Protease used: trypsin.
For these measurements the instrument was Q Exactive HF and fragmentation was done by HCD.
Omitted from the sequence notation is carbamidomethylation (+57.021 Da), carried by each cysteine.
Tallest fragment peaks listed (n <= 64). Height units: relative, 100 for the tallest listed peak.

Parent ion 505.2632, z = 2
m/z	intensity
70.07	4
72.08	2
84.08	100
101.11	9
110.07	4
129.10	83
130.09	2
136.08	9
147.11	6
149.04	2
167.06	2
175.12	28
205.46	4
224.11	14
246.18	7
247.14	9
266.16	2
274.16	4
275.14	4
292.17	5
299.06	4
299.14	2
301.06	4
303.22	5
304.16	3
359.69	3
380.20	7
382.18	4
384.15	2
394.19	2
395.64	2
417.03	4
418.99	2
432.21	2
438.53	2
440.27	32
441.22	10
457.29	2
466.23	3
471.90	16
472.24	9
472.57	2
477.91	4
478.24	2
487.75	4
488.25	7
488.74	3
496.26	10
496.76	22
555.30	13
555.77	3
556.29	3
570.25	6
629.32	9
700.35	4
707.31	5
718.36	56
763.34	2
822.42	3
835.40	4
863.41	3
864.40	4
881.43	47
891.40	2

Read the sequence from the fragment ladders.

The precursor appears at m/z 505.2632 with charge 2+; its neutral mass is 1008.512 Da.

y series read C-terminus first; origin at water plus a proton (19.018):
y1 175.12: +156.10 = R
y2 303.22: +128.10 = K
y3 440.27: +137.05 = H
y4 555.30: +115.03 = D
y5 718.36: +163.06 = Y
y6 881.43: +163.07 = Y
Spacing between the final y ion and MH+: 128.09 = K

b ladder, read from the N-terminal end, beginning with a proton (1.007):
b2 292.17: +291.16 = a gap consistent with K + Y
b4 570.25: +278.08 = a gap consistent with D + Y, or M + M(+15.99)
b5 707.31: +137.06 = H
b6 835.40: +128.09 = K
The gap from the last b ion to the whole peptide (MH+, less water) is 156.11, which corresponds to R

The match is KYYDHKR (calculated mass 1008.514 Da).

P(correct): 0.99
Annotated peaks: 84.08 is immonium K-NH3; 101.11 is a1; 110.07 is immonium H; 136.08 is immonium Y; 175.12 is y1; 266.16 is internal-HK; 274.16 is b2-H2O; 275.14 is b2-NH3; 292.17 is b2; 303.22 is y2; 359.69 is y5++; 432.21 is y6-H2O++; 440.27 is y3; 441.22 is y6++; 496.26 is prec-H2O++; 496.76 is prec-NH3++; 555.30 is y4; 570.25 is b4; 700.35 is y5-H2O; 707.31 is b5; 718.36 is y5; 835.40 is b6; 863.41 is y6-H2O; 864.40 is y6-NH3; 881.43 is y6